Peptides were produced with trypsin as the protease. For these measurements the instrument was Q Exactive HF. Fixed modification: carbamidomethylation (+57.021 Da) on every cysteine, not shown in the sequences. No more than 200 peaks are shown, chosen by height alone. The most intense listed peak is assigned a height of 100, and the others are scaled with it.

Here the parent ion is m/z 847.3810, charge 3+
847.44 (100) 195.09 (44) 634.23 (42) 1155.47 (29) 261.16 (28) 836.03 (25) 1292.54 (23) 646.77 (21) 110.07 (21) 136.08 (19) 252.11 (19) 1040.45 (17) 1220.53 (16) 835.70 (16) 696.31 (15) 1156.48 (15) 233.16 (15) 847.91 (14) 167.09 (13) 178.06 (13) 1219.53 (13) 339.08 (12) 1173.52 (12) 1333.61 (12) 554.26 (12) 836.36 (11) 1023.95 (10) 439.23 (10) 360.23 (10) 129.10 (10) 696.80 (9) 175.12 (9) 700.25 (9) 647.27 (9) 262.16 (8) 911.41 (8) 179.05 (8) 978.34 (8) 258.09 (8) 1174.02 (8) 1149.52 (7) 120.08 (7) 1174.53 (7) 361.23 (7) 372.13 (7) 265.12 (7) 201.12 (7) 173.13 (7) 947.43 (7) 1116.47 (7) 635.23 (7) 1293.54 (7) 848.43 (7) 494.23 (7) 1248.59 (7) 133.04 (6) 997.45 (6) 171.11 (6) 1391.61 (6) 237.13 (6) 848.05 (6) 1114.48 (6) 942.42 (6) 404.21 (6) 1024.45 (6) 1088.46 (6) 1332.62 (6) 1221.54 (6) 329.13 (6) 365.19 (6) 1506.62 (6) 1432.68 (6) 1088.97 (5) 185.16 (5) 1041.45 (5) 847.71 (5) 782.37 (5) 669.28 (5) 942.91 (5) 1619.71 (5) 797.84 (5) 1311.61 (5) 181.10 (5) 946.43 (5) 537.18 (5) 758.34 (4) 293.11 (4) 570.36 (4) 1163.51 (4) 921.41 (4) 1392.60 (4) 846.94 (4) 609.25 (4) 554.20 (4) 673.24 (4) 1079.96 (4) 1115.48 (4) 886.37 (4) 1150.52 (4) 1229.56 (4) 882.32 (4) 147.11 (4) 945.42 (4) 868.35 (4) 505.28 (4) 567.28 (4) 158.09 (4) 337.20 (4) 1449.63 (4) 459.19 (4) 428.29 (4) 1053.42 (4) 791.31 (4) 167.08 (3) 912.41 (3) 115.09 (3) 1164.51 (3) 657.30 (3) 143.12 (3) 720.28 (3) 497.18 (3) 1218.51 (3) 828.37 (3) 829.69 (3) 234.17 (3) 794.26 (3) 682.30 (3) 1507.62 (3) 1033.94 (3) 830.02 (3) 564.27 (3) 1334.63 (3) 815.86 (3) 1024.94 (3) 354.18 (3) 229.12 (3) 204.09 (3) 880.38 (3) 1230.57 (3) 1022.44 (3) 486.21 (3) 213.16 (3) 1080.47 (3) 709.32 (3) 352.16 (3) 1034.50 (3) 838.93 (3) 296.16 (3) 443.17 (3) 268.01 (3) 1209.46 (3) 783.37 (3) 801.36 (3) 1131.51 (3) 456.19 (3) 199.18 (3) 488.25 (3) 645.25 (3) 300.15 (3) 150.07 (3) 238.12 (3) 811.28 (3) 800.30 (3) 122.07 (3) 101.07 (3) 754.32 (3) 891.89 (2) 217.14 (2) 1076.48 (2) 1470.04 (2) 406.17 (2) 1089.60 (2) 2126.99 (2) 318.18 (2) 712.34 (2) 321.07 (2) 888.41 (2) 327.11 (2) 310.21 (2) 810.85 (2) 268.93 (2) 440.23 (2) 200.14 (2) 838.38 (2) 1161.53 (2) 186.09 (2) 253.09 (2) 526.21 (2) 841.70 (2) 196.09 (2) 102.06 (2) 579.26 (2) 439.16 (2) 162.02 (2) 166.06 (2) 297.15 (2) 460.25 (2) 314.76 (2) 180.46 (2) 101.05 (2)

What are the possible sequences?
GHGLEYTYLDVHDEELDDYTR, 99%

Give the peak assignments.
175.12 y1 +R; 439.23 y3 +YT; 554.26 y4 +D; 669.28 y5 +D; 782.37 y6 +L; 911.41 y7 +E; 1040.45 y8 +E; 1155.47 y9 +D; 1292.54 y10 +H; 646.77 y10++; 1391.61 y11 +V; 696.31 y11++; 1506.62 y12 +D; 1619.71 y13 +L; 891.89 y14++ +Y; 942.42 y15++ +T; 1023.95 y16++ +Y; 1088.46 y17++ +E; 1173.52 y19++ +GL; 828.37 y20+++ +H; 195.09 b2 +GH; 252.11 b3 +G; 365.19 b4 +L; 494.23 b5 +E; 657.30 b6 +Y; 758.34 b7 +T; 921.41 b8 +Y; 1034.50 b9 +L; 1149.52 b10 +D; 1248.59 b11 +V; 158.09 y1-NH3; 1022.44 y8-H2O; 801.36 y13-H2O++; 1079.96 y17-NH3++; 1131.51 b10-H2O; 167.09 a2; 337.20 a4; 841.70 precursor-NH3+++; 143.12 internal GL-CO; 171.11 internal GL; 201.12 internal LD-CO; 229.12 internal LD; 237.13 internal VH; 253.09 internal HD; 265.12 internal YT; 293.11 internal EY; 300.15 internal GLE; 352.16 internal DVH; 102.06 immonium E; 110.07 immonium H; 136.08 immonium Y; 196.09 b2 M+1; 440.23 y3 M+1; 647.27 y10++ M+1; 696.80 y11++ M+1; 783.37 y6 M+1; 912.41 y7 M+1; 942.91 y15++ M+1; 1024.45 y16++ M+1; 1024.94 y16++ M+2; 1041.45 y8 M+1; 1080.47 y17-NH3++ M+1; 1088.97 y17++ M+1; 1150.52 b10 M+1; 1156.48 y9 M+1; 1174.02 y19++ M+1; 1174.53 y19++ M+2; 1293.54 y10 M+1; 1392.60 y11 M+1; 1507.62 y12 M+1
Probable second peptide in the scan: FIVLGSEGGTYYAGEK, 2+, precursor 845.92. Ions: 147.11 y1; 261.16 b2; 360.23 b3; 404.21 y4; 567.28 y5; 888.41 y8; 945.42 y9